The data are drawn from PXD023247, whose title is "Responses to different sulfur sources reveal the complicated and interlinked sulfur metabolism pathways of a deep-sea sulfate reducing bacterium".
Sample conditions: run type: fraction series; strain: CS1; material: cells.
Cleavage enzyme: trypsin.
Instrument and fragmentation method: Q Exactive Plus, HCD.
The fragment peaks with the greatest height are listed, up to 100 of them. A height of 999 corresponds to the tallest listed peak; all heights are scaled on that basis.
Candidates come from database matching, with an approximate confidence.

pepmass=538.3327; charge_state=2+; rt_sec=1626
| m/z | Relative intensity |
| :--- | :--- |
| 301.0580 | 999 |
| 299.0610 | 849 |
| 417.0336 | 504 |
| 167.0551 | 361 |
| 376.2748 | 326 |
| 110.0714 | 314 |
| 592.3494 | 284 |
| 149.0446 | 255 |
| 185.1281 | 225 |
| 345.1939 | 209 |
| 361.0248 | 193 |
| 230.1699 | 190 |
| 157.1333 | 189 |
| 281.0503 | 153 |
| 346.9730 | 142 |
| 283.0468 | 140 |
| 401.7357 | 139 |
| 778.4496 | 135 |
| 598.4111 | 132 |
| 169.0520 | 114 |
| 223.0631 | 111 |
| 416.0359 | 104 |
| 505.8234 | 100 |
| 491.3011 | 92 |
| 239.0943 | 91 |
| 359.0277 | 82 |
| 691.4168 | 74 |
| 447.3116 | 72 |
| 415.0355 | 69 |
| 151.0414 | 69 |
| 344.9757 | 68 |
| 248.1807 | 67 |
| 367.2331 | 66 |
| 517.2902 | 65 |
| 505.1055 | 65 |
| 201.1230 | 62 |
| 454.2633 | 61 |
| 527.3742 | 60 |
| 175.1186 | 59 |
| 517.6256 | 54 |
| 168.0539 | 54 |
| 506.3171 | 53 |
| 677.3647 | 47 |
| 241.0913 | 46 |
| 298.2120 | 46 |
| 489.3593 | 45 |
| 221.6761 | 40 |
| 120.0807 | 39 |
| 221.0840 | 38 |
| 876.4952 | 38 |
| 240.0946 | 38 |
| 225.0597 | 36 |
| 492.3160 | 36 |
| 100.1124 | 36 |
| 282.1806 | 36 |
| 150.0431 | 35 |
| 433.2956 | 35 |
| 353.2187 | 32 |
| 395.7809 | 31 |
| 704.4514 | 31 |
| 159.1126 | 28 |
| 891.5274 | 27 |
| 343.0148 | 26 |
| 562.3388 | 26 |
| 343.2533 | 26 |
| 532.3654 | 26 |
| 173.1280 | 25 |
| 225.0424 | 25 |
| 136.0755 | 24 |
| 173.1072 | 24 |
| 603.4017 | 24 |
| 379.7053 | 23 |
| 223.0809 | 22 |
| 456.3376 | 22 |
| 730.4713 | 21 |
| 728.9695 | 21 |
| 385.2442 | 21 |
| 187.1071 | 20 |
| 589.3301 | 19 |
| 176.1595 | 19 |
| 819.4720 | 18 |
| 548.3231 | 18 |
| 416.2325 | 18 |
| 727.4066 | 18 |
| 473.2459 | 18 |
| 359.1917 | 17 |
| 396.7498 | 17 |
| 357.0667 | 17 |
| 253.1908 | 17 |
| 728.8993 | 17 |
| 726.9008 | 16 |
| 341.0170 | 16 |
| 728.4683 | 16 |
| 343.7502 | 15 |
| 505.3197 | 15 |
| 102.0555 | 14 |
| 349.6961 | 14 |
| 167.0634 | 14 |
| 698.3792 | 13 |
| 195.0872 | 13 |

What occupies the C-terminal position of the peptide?
That is lysine (K).

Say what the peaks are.
| m/z | ion |
|---|---|
| 376.2748 | y1 +K[+229.1629] |
| 491.3011 | y2 +D |
| 592.3494 | y3 +T |
| 691.4168 | y4 +V |
| 778.4496 | y5 +S |
| 891.5274 | y6 +L |
| 185.1281 | b2 +AI |
| 298.2120 | b3 +L |
| 385.2442 | b4 +S |
| 367.2331 | b4-H2O |
| 157.1333 | a2 |
| 230.1699 | cleaved tag |

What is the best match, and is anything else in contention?
AILSVTDK[+229.1629], high